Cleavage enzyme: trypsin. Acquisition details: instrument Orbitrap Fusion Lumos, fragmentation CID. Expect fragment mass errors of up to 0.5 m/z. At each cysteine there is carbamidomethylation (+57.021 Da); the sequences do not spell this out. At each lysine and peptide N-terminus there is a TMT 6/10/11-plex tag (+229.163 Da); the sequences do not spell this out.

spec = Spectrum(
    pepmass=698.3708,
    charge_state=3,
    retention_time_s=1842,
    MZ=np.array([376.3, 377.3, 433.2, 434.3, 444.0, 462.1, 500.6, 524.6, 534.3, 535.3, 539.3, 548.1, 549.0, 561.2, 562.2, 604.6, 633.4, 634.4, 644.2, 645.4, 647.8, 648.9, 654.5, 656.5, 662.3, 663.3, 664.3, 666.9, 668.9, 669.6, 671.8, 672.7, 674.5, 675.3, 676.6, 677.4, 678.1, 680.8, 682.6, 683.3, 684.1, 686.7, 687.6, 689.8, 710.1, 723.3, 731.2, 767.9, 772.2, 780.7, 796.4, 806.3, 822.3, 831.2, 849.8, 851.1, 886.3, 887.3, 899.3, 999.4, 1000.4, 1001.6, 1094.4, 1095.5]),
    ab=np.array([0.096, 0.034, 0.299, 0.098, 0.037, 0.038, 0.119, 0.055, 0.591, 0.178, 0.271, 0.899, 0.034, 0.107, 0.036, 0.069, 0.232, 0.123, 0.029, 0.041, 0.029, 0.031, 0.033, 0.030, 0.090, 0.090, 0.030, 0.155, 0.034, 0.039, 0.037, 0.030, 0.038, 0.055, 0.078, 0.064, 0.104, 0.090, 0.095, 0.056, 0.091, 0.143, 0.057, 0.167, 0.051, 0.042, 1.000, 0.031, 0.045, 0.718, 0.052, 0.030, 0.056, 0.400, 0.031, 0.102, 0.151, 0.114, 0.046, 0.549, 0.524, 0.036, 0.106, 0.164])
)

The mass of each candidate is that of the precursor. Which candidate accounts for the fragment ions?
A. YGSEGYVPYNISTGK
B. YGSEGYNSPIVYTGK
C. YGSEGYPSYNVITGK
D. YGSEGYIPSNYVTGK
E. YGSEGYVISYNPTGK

Answer: D, YGSEGYIPSNYVTGK. Matched b and y ions: 8 for A, 10 for B, 9 for C, 13 for D and 8 for E.

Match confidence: near certain
Annotated peaks: 731.2: b11++, 548.1: y8++, 780.7: b12++, 534.3: y3+, 999.4: b7+, 831.2: b13++, 433.2: y2+, 633.4: y4+, 535.3: y3+ M+1, 886.3: b6+, 634.4: y4+ M+1, 500.6: b7++, 1094.4: y8+, 851.1: y14++, 434.3: y2+ M+1, 376.3: y1+, 796.4: y5+, 723.3: b5+, 377.3: y1+ M+1